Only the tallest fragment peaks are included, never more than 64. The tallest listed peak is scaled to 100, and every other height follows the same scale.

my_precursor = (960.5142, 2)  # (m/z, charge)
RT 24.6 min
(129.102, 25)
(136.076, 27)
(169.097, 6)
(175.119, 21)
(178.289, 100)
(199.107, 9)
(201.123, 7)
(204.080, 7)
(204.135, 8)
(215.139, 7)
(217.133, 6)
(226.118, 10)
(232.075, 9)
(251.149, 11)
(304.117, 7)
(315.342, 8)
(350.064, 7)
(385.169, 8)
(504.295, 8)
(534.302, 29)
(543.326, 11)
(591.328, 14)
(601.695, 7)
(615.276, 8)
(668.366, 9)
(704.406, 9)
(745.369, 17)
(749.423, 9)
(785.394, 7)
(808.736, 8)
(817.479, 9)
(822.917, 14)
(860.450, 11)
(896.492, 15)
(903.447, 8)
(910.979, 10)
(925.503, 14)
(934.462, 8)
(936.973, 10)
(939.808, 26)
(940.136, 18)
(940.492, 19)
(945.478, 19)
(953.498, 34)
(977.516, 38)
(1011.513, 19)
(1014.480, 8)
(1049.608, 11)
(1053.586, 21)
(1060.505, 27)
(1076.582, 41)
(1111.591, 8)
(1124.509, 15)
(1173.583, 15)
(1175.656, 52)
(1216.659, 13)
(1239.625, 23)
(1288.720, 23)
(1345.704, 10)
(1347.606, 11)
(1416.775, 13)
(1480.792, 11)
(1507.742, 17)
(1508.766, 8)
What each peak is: 129.102 -> y1-H2O; 201.123 -> b2; 385.169 -> b4-H2O; 504.295 -> y4; 591.328 -> y5; 704.406 -> y6; 745.369 -> b7; 817.479 -> y7; 860.450 -> y15^2; 910.979 -> y16^2; 925.503 -> b9-H2O; 977.516 -> y8; 1076.582 -> y9; 1175.656 -> y10; 1288.720 -> y11; 1416.775 -> y12
Leading candidate: VTSDTQIVVC(+57.02)LLSSNRK
Est. probability: 99%
Mods: carbamidomethylation on C10
Molecular formula: C80H142N24O28S
Monoisotopic mass: 1919.0146 Da
Error: -0.4 ppm
Cleavages seen: 11 of 16
Taxon: Mus musculus
Measured neutral mass: 1919.014 Da

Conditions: The specimen is from Mus musculus. Sample details: material: chromatoid body from testis; genotype: control (Smg6 floxed, Ngn3-Cre negative); extract: DDX4 immunoprecipitation (chromatoid body isolation). The proteins were cleaved with trypsin. The peptide ions were fragmented by HCD; the mass spectrometer was LTQ Orbitrap Elite.